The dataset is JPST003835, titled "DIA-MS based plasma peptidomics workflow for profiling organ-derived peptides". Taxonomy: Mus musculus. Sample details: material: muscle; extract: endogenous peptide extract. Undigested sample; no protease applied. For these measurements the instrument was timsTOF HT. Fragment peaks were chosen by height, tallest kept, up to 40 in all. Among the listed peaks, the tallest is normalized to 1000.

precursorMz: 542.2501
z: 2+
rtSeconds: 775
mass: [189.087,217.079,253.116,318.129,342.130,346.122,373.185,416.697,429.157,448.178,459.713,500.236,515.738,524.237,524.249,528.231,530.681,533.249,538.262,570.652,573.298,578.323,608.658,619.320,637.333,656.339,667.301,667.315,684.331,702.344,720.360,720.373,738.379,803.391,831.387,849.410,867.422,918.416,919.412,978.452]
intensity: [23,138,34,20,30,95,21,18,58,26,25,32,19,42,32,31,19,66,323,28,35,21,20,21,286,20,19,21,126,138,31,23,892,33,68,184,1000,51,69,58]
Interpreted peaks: 867.422 (y7); 738.379 (y6); 538.262 (y4); 637.333 (y5); 849.410 (y7-H2O); 217.079 (b2); 702.344 (b6); 684.331 (b6-H2O); 346.122 (b3); 831.387 (b7); 533.249 (p-H2O^2+); 978.452 (y8-H2O); 429.157 (b4-H2O); 918.416 (b8); 253.116 (y2); 803.391 (a7); 528.231 (b5-H2O); 459.713 (b8^2+); 189.087 (a2); 720.373 (y6-H2O); 619.320 (y5-H2O); 373.185 (internal RES); 318.129 (a3)
Leading candidate: SEETVRESF (99%)
Calculated monoisotopic mass: 1082.4880 Da; Precursor error: -2.2 ppm; Backbone bonds with an ion: 7 of 8; Taxon: Mus musculus; Neutral mass: 1082.486 Da